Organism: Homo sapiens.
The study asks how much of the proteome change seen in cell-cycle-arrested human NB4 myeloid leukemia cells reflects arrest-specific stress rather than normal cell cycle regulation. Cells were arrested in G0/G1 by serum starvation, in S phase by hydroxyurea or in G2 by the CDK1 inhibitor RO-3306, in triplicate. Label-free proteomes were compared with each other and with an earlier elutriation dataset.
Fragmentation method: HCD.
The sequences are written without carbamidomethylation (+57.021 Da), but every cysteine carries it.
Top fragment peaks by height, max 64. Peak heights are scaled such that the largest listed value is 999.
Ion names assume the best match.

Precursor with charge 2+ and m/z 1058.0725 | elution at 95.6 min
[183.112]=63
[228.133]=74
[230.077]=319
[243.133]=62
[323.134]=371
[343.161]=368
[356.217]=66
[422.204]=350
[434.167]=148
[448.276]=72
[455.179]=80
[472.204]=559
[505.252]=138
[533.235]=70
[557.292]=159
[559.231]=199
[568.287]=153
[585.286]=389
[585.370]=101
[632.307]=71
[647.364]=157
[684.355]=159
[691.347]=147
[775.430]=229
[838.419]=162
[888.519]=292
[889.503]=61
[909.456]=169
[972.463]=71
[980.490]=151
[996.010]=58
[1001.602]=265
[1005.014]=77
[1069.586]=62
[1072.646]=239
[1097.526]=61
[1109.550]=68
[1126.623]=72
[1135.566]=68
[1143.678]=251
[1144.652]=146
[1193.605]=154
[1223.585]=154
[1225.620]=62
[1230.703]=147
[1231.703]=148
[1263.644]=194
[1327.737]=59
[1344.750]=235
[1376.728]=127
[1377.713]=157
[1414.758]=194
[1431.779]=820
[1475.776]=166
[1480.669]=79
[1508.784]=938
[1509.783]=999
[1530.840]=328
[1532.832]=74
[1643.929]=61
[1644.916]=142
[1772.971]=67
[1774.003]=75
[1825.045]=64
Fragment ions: 230.08 -> b2 | 243.13 -> internal IE | 343.16 -> b3 | 356.22 -> internal IEL | 448.28 -> y4 | 455.18 -> b4-NH3 | 472.20 -> b4 | 557.29 -> a5 | 585.29 -> b5 | 684.36 -> b6 | 775.43 -> y7 | 888.52 -> y8 | 972.46 -> b9 | 1001.60 -> y9 | 1143.68 -> y11 | 1230.70 -> y12 | 1231.70 -> y12 M+1 | 1344.75 -> y13 | 1414.76 -> y14-NH3 | 1431.78 -> y14 | 1530.84 -> y15 | 1643.93 -> y16 | 1772.97 -> y17
Proposed peptides:
- NDIELVSNSAALIQQATTVK (confident)
Mods: none | Formula: C90H155N25O33 | Precursor error: +4.0 ppm | Explained intensity: 44% | Cleavages seen: 12 of 19 | From protein: Large ribosomal subunit protein uL6 (RPL9, P32969) | Protein positions: 149-168 | Taxon: Homo sapiens | Order not fixed by the main ion series: N1-D2, Q14-A16, T17-K20